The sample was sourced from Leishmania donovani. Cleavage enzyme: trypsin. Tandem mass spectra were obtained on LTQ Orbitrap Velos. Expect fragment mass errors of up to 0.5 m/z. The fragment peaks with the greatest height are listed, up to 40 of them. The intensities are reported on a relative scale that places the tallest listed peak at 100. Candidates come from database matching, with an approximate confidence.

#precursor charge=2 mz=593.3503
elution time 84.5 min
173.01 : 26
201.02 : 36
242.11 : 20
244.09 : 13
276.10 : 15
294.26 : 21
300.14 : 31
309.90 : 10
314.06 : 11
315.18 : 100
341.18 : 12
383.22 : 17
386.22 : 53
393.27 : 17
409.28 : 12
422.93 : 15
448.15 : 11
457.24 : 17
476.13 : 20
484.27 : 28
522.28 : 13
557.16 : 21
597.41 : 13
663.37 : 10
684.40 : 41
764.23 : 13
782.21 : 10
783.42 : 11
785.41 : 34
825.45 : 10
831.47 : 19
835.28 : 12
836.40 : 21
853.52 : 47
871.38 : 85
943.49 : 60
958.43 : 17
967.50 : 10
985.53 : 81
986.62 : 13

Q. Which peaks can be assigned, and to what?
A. a2 (173.01), b2 (201.02), b3 (314.06), y3 (315.18), b4-H2O (383.22), y4 (386.22), y8 2+ (393.27), y5 (457.24), b5-H2O (484.27), b6-H2O (597.41), y7 (684.40), b8-NH3 (783.42), y8 (785.41), b9-H2O (853.52), b9 (871.38), y10-H2O (967.50), y10 (985.53), y10 iso1 (986.62)

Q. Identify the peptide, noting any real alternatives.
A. TVLSTLNAAPAK (confident)

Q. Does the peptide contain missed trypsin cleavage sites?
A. Missed cleavages: none.